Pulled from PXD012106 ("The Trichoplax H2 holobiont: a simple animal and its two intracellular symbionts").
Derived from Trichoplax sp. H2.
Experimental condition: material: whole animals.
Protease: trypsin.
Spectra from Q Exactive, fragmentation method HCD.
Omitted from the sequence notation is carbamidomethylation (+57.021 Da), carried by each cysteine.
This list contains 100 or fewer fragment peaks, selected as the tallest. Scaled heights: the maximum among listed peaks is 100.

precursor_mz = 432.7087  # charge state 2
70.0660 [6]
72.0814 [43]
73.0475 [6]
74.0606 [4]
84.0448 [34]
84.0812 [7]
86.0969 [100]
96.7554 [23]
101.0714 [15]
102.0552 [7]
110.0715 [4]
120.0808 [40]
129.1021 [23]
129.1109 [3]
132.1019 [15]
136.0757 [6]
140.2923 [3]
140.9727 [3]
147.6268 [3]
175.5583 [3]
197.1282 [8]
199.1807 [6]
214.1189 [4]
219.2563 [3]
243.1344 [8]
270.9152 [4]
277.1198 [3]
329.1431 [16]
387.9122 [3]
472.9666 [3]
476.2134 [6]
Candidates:
  VNDFEQL (very likely, 95%)
Modifications: none; Calculated monoisotopic mass: 863.4025 Da; Error: +0.4 ppm; Backbone bonds with an ion: 4 of 6; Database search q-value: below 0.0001; From protein: FERM domain-containing protein (TRIADDRAFT_25177, B3RY21); Position in protein: 547-553
Interpreted peaks:
132.1019 y1
214.1189 b2
329.1431 b3
476.2134 b4
243.1344 y2-NH3
277.1198 FE internal
72.0814 immonium V
84.0448 immonium E-H2O
86.0969 immonium L/I
101.0714 immonium Q
102.0552 immonium E
120.0808 immonium F